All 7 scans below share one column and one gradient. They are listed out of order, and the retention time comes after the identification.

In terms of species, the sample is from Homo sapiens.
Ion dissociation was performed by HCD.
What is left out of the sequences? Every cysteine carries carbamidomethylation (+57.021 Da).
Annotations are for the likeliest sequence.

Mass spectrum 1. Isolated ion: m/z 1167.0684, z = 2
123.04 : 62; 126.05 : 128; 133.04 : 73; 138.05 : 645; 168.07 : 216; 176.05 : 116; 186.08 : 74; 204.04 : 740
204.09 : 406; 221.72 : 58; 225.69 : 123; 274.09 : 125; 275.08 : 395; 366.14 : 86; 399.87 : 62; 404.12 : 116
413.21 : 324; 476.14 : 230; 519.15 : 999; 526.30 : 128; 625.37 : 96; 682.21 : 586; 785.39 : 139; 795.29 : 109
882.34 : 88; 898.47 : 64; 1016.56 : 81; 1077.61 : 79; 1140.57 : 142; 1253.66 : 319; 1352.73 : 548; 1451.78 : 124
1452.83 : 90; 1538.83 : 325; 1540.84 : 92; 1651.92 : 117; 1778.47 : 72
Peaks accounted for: 413.21 y3 +HEK; 526.30 y4 +L; 625.37 y5 +V; 785.39 y6 +C; 898.47 y7 +L; 1140.57 y9 +NQ; 1253.66 y10 +L; 1352.73 y11 +V; 1451.78 y12 +V; 1538.83 y13 +S; 1651.92 y14 +L; 204.04 b1 +[Carbamyl]-C; 275.08 b2 +A; 404.12 b3 +E; 519.15 b4 +D; 682.21 b5 +Y; 795.29 b6 +L; 882.34 b7 +S; 176.05 a1; 133.04 imm C(cam)
Shortlist: {"[Carbamyl]-CAEDYLSVVLNQLCVLHEK": "99%"}
Recorded at 54.2 min

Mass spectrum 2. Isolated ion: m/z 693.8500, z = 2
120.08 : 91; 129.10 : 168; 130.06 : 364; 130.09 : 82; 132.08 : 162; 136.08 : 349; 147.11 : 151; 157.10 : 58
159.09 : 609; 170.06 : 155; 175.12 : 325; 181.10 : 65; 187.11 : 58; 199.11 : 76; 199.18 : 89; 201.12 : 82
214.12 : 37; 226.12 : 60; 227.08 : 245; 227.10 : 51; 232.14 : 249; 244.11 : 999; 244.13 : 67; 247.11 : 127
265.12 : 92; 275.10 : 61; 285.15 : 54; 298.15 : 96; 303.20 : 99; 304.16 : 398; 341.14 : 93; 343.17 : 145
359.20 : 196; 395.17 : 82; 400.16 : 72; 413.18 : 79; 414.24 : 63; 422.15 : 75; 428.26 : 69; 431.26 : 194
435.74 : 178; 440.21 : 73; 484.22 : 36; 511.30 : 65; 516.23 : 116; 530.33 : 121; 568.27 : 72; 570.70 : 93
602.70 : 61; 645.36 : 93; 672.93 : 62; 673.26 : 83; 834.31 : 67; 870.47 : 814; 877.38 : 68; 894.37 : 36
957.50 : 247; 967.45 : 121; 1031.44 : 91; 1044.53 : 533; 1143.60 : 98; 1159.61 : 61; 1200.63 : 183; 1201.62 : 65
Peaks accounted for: 147.11 y1 +K; 303.20 y3 +GV; 431.26 y4 +Q; 530.33 y5 +V; 645.36 y6 +D; 870.47 y8 +PQ; 435.74 y8++; 957.50 y9 +S; 1044.53 y10 +S; 1143.60 y11 +V; 1200.63 y12 +G; 244.11 b2 +WG; 343.17 b3 +V; 129.10 y1-H2O; 130.09 y1-NH3; 414.24 y4-NH3; 157.10 internal GV; 187.11 internal VS; 226.12 internal PQ; 244.13 internal GVS; 285.15 internal VQG; 341.14 internal PQD; 440.21 internal PQDV; 568.27 internal PQDVQ; 159.09 imm W
Shortlist: {"WGVSSPQDVQGVK": "90%"}
Recorded at 25.6 min

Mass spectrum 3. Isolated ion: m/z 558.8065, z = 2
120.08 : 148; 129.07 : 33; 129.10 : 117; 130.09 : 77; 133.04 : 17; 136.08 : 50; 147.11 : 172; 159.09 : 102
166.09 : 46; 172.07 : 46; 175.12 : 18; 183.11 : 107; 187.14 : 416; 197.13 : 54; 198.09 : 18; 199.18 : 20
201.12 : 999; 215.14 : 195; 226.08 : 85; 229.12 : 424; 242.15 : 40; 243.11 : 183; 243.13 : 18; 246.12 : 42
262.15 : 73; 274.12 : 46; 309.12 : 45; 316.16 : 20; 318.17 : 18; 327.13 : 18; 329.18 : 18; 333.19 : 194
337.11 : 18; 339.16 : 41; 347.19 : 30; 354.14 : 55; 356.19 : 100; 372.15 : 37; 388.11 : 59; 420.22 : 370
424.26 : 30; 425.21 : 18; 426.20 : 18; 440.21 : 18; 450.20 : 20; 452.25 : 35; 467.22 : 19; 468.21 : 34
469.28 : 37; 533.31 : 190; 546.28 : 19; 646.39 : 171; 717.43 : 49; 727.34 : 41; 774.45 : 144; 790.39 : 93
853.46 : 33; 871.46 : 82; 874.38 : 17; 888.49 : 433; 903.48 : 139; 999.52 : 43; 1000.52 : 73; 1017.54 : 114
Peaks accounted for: 147.11 y1 +K; 333.19 y2 +W; 420.22 y3 +S; 533.31 y4 +L; 646.39 y5 +L; 717.43 y6 +A; 774.45 y7 +G; 888.49 y8 +N; 1017.54 y9 +E; 229.12 b2 +VE; 129.10 y1-H2O; 130.09 y1-NH3; 316.16 y2-NH3; 871.46 y8-NH3; 999.52 y9-H2O; 201.12 a2; 129.07 internal GA; 172.07 internal NG; 242.15 internal GAL; 243.11 internal NGA; 246.12 internal SW-CO; 274.12 internal SW; 356.19 internal NGAL; 372.15 internal ENGA; 159.09 imm W
Shortlist: {"VENGALLSWK": "99%"}
Recorded at 32.4 min

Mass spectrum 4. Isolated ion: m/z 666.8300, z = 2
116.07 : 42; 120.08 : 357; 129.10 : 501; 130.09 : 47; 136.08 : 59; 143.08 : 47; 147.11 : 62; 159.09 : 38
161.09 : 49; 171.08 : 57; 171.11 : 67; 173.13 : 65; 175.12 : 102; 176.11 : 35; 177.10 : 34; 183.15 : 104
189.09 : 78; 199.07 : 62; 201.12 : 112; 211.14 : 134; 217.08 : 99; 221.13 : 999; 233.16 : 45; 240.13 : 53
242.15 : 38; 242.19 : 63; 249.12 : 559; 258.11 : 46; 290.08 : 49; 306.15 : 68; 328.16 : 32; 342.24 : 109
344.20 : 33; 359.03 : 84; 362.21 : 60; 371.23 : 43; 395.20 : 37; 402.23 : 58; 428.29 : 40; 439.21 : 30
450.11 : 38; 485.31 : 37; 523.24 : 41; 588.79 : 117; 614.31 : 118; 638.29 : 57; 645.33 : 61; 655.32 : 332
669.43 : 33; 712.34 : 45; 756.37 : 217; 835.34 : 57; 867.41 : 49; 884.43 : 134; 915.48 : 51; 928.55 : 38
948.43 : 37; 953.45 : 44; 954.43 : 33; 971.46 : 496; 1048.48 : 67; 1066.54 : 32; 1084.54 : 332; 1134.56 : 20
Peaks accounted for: 175.12 y1 +R; 395.20 y3 +GY; 655.32 y5 +PY; 328.16 y5++; 756.37 y6 +T; 884.43 y7 +Q; 971.46 y8 +S; 1084.54 y9 +L; 249.12 b2 +TF; 362.21 b3 +L; 867.41 y7-NH3; 953.45 y8-H2O; 954.43 y8-NH3; 1066.54 y9-H2O; 344.20 b3-H2O; 221.13 a2; 173.13 internal LS-CO; 201.12 internal LS; 120.08 imm F; 136.08 imm Y
Shortlist: {"TFLSQTPYGYR": "99%"}
Recorded at 28.8 min

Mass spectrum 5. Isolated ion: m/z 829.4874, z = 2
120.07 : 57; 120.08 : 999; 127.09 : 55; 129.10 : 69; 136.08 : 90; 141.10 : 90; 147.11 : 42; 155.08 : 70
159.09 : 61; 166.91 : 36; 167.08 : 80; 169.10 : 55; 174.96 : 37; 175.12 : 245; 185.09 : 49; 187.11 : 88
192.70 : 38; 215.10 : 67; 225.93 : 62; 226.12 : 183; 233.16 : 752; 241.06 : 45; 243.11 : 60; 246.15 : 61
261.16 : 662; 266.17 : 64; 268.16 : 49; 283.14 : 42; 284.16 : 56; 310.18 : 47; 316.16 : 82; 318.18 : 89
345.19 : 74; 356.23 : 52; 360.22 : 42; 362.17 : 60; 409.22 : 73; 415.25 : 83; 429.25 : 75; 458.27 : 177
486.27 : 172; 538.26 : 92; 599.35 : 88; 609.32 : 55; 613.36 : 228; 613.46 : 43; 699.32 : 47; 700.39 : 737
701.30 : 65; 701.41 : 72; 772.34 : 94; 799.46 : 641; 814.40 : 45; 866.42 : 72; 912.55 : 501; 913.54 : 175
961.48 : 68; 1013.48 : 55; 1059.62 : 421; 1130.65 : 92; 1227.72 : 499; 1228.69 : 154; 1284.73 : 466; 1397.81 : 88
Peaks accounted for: 175.12 y1 +R; 613.36 y5; 700.39 y6 +S; 799.46 y7 +V; 912.55 y8 +L; 1059.62 y9 +F; 1130.65 y10 +A; 1227.72 y11 +P; 1284.73 y12 +G; 1397.81 y13 +L; 261.16 b2 +FL; 599.35 b6; 356.23 b3-H2O; 233.16 a2; 127.09 internal GP-CO; 141.10 internal PA-CO; 155.08 internal GP; 167.08 internal SP-H2O; 169.10 internal PA; 185.09 internal SP; 187.11 internal VS; 226.12 internal GPA; 268.16 internal LGP; 284.16 internal VSP; 316.16 internal PAF; 360.22 internal FLV; 429.25 internal PAFL; 120.08 imm F
Shortlist: {"FLLGPAFLVSPVLER": "99%"}
Recorded at 53.0 min

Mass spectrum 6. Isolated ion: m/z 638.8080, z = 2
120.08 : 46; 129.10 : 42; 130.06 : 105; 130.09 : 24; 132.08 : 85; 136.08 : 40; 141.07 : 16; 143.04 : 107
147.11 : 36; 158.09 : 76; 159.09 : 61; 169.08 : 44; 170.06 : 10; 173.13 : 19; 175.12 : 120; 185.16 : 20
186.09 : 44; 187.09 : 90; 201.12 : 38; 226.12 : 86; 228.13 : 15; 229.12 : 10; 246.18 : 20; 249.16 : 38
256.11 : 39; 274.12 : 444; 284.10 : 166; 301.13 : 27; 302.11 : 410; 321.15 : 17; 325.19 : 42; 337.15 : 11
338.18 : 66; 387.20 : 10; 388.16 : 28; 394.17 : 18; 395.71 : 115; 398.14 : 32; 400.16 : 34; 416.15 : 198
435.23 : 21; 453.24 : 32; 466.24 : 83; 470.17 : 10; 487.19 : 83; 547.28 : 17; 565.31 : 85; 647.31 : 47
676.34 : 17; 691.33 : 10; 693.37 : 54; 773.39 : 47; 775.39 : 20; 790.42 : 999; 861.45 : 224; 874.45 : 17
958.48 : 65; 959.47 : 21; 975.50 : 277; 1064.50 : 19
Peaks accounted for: 175.12 y1 +R; 338.18 y2 +Y; 466.24 y3 +Q; 565.31 y4 +V; 693.37 y5 +Q; 790.42 y6 +P; 395.71 y6++; 861.45 y7 +A; 975.50 y8 +N; 302.11 b2 +DW; 416.15 b3 +N; 487.19 b4 +A; 158.09 y1-NH3; 321.15 y2-NH3; 676.34 y5-NH3; 773.39 y6-NH3; 387.20 y6-NH3++; 958.48 y8-NH3; 284.10 b2-H2O; 398.14 b3-H2O; 470.17 b4-NH3; 274.12 a2; 388.16 a3; 186.09 internal NA; 226.12 internal PQ; 228.13 internal QV; 301.13 internal WN; 325.19 internal PQV; 453.24 internal PQVQ; 136.08 imm Y; 159.09 imm W
Shortlist: {"DWNAPQVQYR": "99%"}
Recorded at 26.0 min

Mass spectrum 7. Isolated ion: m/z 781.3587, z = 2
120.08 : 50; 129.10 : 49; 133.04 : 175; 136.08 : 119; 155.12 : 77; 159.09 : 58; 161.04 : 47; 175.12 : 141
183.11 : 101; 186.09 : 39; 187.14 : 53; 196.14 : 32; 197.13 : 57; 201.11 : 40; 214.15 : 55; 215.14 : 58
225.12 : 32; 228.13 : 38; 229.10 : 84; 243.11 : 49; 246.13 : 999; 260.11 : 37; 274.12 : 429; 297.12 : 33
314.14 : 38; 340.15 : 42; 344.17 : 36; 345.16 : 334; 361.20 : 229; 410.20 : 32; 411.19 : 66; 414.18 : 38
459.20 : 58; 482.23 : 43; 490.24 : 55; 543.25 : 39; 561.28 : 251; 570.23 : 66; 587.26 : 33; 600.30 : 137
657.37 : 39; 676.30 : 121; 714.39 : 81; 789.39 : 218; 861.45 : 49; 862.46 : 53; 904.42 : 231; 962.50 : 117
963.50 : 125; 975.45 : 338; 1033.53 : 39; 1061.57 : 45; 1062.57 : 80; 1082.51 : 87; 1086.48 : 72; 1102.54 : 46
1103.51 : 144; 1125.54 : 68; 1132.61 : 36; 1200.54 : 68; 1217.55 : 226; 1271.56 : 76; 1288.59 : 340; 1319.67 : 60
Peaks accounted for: 175.12 y1 +R; 361.20 y2 +W; 490.24 y3 +E; 561.28 y4 +A; 676.30 y5 +D; 789.39 y6 +L; 904.42 y7 +D; 975.45 y8 +A; 1103.51 y9 +Q; 1217.55 y10 +N; 1288.59 y11 +A; 274.12 b2 +CL; 345.16 b3 +A; 459.20 b4 +N; 587.26 b5 +Q; 344.17 y2-NH3; 1086.48 y9-NH3; 543.25 y9-H2O++; 1271.56 y11-NH3; 570.23 b5-NH3; 133.04 a1; 246.13 a2; 186.09 internal AN; 243.11 internal NQ; 314.14 internal ANQ; 159.09 imm W
Shortlist: {"CLANQADLDAEWR": "99%"}
Probable co-eluting peptide: QLDAAVTFGPSQVAR, 2+, precursor 780.41. Ions: 714.39 y7; 861.45 y8; 962.50 y9; 1061.57 y10; 1132.61 y11
Recorded at 30.3 min